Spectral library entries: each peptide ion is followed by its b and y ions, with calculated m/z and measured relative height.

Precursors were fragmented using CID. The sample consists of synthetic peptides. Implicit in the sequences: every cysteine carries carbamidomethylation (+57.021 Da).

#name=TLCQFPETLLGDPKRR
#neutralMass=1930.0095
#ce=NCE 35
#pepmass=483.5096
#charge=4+
mz	height (%)	Annotation
153.777	0.1	y3(3+)
166.114	0.2	y2(2+)
175.119	2.2	y1
186.127	0.9	y4(3+)
215.139	16.0	b2
224.470	0.2	y5(3+)
230.161	0.4	y3(2+)
243.477	2.2	y6(3+)
278.688	98.0	y4(2+)
281.172	0.9	y7(3+)
318.866	4.8	y8(3+)
331.220	0.7	y2
352.549	14.5	y9(3+)
364.712	50.5	y6(2+)
375.170	3.9	b3
395.563	1.7	y10(3+)
421.254	45.2	y7(2+)
427.914	100.0	y11(3+)
459.315	2.6	y3
476.937	9.0	y12(3+)
477.796	30.9	y8(2+)
503.228	26.4	b4
519.623	5.1	y13(3+)
528.320	69.1	y9(2+)
556.368	2.1	y4
586.307	1.6	b15(3+)
592.841	27.6	y10(2+)
610.661	1.4	y15(3+)
641.367	78.0	y11(2+)
650.297	39.6	b5
671.395	1.2	y5
714.902	1.9	y12(2+)
728.416	0.6	y6
747.349	2.1	b6
841.500	0.2	y7
876.392	5.7	b7
915.488	0.1	y15(2+)
954.584	0.1	y8
977.440	3.7	b8
1090.524	3.4	b9

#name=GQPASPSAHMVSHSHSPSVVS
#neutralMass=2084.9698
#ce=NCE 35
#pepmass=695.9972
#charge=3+
mz	height (%)	Annotation
205.118	2.8	y2
283.140	4.7	b3
354.177	7.9	b4
441.209	14.2	b5
488.271	7.4	y5
538.262	0.8	b6
575.304	4.9	y6
575.769	4.9	b12(2+)
625.294	3.2	b7
644.299	4.5	b13(2+)
687.815	4.7	b14(2+)
712.362	0.4	y7
756.344	5.5	b15(2+)
774.865	1.4	y15(2+)
799.394	5.3	y8
799.860	5.3	b16(2+)
833.390	0.9	b9
866.907	100.0	y17(2+)
891.902	3.6	b18(2+)
964.431	3.2	b10
990.971	30.2	b20(2+)
1023.485	1.6	y10
1122.554	1.4	y11
1390.653	0.3	y13

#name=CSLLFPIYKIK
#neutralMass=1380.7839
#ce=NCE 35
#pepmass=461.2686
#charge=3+
mz	height (%)	Annotation
147.113	1.1	y1
194.650	0.1	y3(2+)
248.070	5.0	b2
260.197	1.5	y2
276.181	2.9	y4(2+)
361.154	12.1	b3
381.250	100.0	y6(2+)
388.292	3.8	y3
454.784	16.9	y7(2+)
474.238	15.9	b4
511.326	19.8	y8(2+)
551.355	59.3	y4
561.804	2.5	b9(2+)
567.868	23.2	y9(2+)
611.384	11.1	y10(2+)
618.346	2.5	b10(2+)
621.307	31.2	b5
664.439	18.0	y5
718.359	12.1	b6
761.492	25.7	y6
831.443	2.0	b7
908.560	1.6	y7
994.507	0.5	b8
1021.644	0.1	y8
1122.602	0.3	b9
1221.760	0.1	y10

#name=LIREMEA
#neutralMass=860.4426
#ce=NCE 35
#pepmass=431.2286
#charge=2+
mz	height (%)	Annotation
219.098	4.6	y2
227.175	10.0	b2
256.663	0.3	b4(2+)
318.145	0.4	y5(2+)
322.183	3.3	b5(2+)
350.138	2.1	y3
374.687	2.0	y6(2+)
383.277	7.0	b3
386.705	100.0	b6(2+)
479.181	1.3	y4
512.319	4.7	b4
635.282	40.7	y5
643.360	31.5	b5
748.366	3.8	y6
772.402	29.1	b6

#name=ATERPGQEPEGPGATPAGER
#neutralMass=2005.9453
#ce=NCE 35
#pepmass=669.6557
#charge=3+
mz	height (%)	Annotation
265.140	4.7	y5(2+)
302.135	1.0	b3
304.162	0.5	y2
315.664	2.4	y6(2+)
351.182	0.1	y7(2+)
361.183	2.7	y3
370.688	2.2	b7(2+)
428.220	58.7	y9(2+)
432.220	2.8	y4
435.209	9.1	b8(2+)
456.730	47.0	y10(2+)
458.236	29.3	b4
483.736	4.9	b9(2+)
529.273	79.3	y5
548.257	23.1	b10(2+)
555.289	0.6	b5
569.778	99.2	y12(2+)
576.768	63.1	b11(2+)
612.310	4.5	b6
625.294	17.5	b12(2+)
630.321	46.9	y6
634.299	17.2	y13(2+)
653.805	10.9	b13(2+)
689.323	54.9	b14(2+)
698.329	1.7	y14(2+)
701.358	14.3	y7
726.839	0.5	y15(2+)
739.847	100.0	b15(2+)
740.369	100.0	b7
758.379	13.0	y8
775.366	43.8	y16(2+)
788.374	0.8	b16(2+)
823.892	1.7	b17(2+)
852.403	2.7	b18(2+)
853.416	8.2	y17(2+)
855.432	38.9	y9
869.411	70.7	b8
912.453	15.6	y10
916.924	2.6	b19(2+)
917.938	8.9	y18(2+)
966.464	0.6	b9
1041.496	2.9	y11
1095.506	28.6	b10
1138.549	6.4	y12
1152.528	39.4	b11
1267.591	0.6	y13
1306.602	1.0	b13
1377.639	1.3	b14
1452.671	0.1	y15
1478.687	1.3	b15